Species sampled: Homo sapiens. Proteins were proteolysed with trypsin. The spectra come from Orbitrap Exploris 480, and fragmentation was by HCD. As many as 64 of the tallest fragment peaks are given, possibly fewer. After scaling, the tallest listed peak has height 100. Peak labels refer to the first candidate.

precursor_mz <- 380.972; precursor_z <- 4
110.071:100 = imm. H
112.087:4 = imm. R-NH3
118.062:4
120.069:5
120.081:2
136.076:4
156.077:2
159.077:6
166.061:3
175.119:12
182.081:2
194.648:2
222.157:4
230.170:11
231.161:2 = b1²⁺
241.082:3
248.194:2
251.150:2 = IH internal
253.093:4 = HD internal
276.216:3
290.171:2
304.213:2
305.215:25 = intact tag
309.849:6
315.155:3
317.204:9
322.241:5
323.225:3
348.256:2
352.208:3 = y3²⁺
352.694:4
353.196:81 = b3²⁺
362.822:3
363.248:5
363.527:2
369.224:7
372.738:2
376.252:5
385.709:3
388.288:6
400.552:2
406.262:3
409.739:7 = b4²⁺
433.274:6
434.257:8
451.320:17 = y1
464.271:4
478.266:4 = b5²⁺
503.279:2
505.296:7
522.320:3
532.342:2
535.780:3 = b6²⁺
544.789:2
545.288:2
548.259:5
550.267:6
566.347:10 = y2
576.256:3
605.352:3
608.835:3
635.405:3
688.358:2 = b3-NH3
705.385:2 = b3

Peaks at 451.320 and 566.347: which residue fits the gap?
Gap 115.027: aspartate (D), residue mass 115.027.

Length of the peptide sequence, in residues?
The peptide is 7 residues long.

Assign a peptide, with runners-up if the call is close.
(+304.21)-REDIHDK(+304.21) (confidence 98%)